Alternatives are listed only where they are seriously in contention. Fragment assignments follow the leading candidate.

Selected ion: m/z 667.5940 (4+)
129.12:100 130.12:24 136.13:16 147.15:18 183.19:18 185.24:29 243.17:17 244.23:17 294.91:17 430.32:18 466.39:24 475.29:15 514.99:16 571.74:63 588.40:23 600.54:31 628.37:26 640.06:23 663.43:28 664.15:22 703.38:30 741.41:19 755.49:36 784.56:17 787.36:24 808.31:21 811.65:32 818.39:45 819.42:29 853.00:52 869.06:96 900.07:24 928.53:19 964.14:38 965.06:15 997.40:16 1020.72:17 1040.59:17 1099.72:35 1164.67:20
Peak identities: 147.15 [y1], 475.29 [y4], 588.40 [y5], 294.91 [y5(2+)], 703.38 [y6], 818.39 [y7], 466.39 [y8(2+)], 928.53 [y17(2+)], 964.14 [y18(2+)], 1020.72 [y19(2+)], 1099.72 [y21(2+)], 628.37 [b6], 741.41 [b7], 997.40 [b10], 811.65 [b16(2+)], 869.06 [b17(2+)], 1040.59 [b20(2+)], 129.12 [y1-H2O], 784.56 [a8], 663.43 [prec-H2O(4+)], 819.42 [y7 M+1]
Proposed sequence: KVLESAIANAEHN[Deamidated]DGADIDDLKVTK (confidence 50%) or KVLESAIAN[Deamidated]AEHNDGADIDDLKVTK (confidence 40%)
The doubt is over which residue is modified.

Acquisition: Digestion: trypsin. Mass spectrometer: Orbitrap Fusion. Fragmentation method: HCD. MS2 resolution: low (0.5 m/z tolerance).